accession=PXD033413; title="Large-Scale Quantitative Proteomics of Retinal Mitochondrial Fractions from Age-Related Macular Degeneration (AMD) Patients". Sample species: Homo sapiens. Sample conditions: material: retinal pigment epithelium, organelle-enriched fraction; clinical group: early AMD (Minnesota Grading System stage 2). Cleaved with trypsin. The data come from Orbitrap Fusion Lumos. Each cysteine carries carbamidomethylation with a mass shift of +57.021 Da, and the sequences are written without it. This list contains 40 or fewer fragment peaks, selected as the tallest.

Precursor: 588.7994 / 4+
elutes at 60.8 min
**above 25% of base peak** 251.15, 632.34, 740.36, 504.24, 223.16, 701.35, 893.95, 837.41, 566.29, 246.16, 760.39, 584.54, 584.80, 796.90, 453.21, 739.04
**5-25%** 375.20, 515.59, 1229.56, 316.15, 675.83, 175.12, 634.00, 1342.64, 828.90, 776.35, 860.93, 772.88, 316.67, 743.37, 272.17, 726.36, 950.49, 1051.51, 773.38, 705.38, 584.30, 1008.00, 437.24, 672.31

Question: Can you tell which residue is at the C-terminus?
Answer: Arginine, R.

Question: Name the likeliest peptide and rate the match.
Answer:
1) HLSDIIEEREQELQKEEAR [99%]

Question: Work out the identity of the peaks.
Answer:
mz,ion
175.12,y1
223.16,a2
246.16,y2
251.15,b2
316.15,internal LSD
316.67,y5++
375.20,y3
437.24,y7++
453.21,b4
504.24,y4
515.59,y12+++
566.29,b5
584.30,p-H2O++++
584.54,p-NH3++++
584.80,p-NH3++++ 13C
632.34,y5
634.00,y15+++
675.83,b11++
701.35,y17+++
739.04,y18+++
740.36,b12++
743.37,y6-NH3
760.39,y6
772.88,y12++
796.90,b13++
828.90,y13-NH3++
837.41,y13++
860.93,b14++
893.95,y14++
950.49,y15++
1008.00,y16++
1051.51,y17++

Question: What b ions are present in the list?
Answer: b2, b4, b5, b11, b12, b13 and b14.